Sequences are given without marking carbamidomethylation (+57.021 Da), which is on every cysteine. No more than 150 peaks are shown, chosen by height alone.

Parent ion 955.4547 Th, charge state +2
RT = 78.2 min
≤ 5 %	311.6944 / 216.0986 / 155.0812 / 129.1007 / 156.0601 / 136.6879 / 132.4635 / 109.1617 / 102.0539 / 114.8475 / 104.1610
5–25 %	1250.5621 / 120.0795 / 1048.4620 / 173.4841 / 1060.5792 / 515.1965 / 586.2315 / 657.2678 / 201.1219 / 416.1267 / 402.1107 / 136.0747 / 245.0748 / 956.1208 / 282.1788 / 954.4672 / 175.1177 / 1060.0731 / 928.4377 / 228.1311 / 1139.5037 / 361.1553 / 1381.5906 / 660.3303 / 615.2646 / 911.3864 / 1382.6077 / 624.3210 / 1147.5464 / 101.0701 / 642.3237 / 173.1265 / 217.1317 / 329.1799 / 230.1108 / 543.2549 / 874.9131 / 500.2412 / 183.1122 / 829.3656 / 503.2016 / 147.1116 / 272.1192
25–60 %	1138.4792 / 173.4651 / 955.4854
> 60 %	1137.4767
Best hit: VTVTQMIPEFEAECQK
Chance of being right: 0.90
Mods: only the fixed ones; Formula: C82H132N20O28S2; Calculated monoisotopic mass: 1908.8961 Da; Backbone bonds with an ion: 6 of 15
Peak labels: [(1137.4767, "y9"), (1138.4792, "y9 13C"), (1250.5621, "y10"), (120.0795, "F immonium"), (201.1219, "b2"), (282.1788, "b3-H2O"), (1381.5906, "y11"), (660.3303, "b6"), (911.3864, "y7"), (101.0701, "Q immonium"), (642.3237, "b6-H2O"), (173.1265, "a2"), (329.1799, "VTQ internal"), (183.1122, "b2-H2O"), (147.1116, "y1"), (129.1007, "y1-H2O"), (102.0539, "E immonium")]

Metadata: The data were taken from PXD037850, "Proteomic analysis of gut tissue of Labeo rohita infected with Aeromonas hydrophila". The sample was prepared from Labeo rohita. Enzymatic digestion was performed using trypsin. Run on Orbitrap Fusion, fragmented with HCD.